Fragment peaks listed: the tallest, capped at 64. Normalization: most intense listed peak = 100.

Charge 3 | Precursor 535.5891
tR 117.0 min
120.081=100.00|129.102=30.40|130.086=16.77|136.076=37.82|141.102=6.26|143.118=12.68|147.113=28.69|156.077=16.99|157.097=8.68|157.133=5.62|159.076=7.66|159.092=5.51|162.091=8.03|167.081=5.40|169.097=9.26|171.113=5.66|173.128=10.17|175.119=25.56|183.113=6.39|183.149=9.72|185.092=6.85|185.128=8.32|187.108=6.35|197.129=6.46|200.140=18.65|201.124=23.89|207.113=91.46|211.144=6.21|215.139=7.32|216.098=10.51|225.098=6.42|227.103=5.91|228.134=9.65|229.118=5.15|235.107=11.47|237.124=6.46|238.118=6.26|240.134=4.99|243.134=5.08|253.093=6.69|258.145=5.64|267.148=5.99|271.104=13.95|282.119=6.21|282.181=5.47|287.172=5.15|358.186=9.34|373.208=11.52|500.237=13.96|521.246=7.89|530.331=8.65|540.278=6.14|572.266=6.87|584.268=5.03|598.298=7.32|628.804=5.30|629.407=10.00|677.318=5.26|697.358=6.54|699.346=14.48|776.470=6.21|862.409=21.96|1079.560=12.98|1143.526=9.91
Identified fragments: y1 = 175.119 | y4 = 598.298 | y5 = 699.346 | y6 = 862.409 | y7++ = 500.237 | y9 = 1143.526 | y9++ = 572.266 | y10++ = 628.804 | b2 = 235.107 | y11-NH3++ = 677.318 | a2 = 207.113 | internal LG-CO = 143.118 | internal LG = 171.113 | internal NL-CO = 200.140 | internal SH = 225.098 | internal NL = 228.134 | internal LGS-H2O = 240.134 | internal LGS = 258.145 | internal GSH = 282.119 | imm F = 120.081 | imm Y = 136.076
Interpretation: SFNLGSHYTFFER (firm, 99%)
Modified residues: none
Precursor error: +2.2 ppm
Intensity explained: 51%
Organism: Caenorhabditis elegans

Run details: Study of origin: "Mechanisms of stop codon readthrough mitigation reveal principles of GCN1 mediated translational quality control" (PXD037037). Organisms in this study: Caenorhabditis elegans and Homo sapiens. Proteins were cut into peptides with trypsin. Instrument: Q Exactive HF, HCD.